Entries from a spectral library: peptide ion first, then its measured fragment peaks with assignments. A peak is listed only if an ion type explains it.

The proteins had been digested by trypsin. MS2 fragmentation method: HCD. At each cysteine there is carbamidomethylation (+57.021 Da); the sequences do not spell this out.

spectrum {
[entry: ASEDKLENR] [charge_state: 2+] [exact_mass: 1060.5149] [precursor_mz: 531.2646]
# ProductMz,I,Ion
84.044,687,imm(E-H2O)
84.080,951,imm(K-NH3)
86.096,413,imm(L/I)
87.055,121,imm(N)
102.055,483,imm(E)
131.081,544,a2
141.066,335,b2-H2O
158.092,228,y1-NH3
159.076,387,b2
175.119,1000,y1
270.107,149,b3-H2O
272.134,291,y2-NH3
289.161,949,y2
330.195,321,y5^2
387.708,319,y6^2
418.203,838,y3
443.222,417,y7-H2O^2
495.744,344,y8^2
659.381,456,y5
774.411,434,y6
}
Confidence: 0.99

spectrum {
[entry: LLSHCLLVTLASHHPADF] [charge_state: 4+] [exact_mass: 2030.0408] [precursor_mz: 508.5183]
# ProductMz,I,Ion
141.101,128,int PA-CO
166.085,702,y1
169.096,182,int PA
173.128,141,int LS-CO
187.143,554,int TL-CO
197.102,156,int SH-CO
199.179,1000,a2
201.122,161,int LS
215.138,193,int TL
225.097,759,int SH
227.174,233,b2
235.117,135,int HP
246.125,197,int CL-CO
274.120,196,int CL
275.123,287,int HH
281.112,421,y2
284.122,335,int PAD
296.134,220,int ASH
296.194,132,b3-H2O
306.152,144,b5^2
338.180,114,int LSH
344.145,261,int SHH-H2O
362.155,392,int SHH
385.126,370,int SHC
387.204,199,int CLL
421.180,191,int HPAD
433.192,600,int ASHH
441.196,113,y8^2
449.200,427,y4
498.209,564,int LSHC
548.264,189,y10^2
568.248,205,y5-H2O
583.299,210,a5
586.257,235,y5
611.293,947,b5
696.382,115,a6
706.366,126,b6-H2O
723.312,123,y6
724.379,763,b6
810.347,296,y7
837.461,252,b7
881.384,537,y8
994.467,217,y9
1095.515,216,y10
}
Confidence: 0.99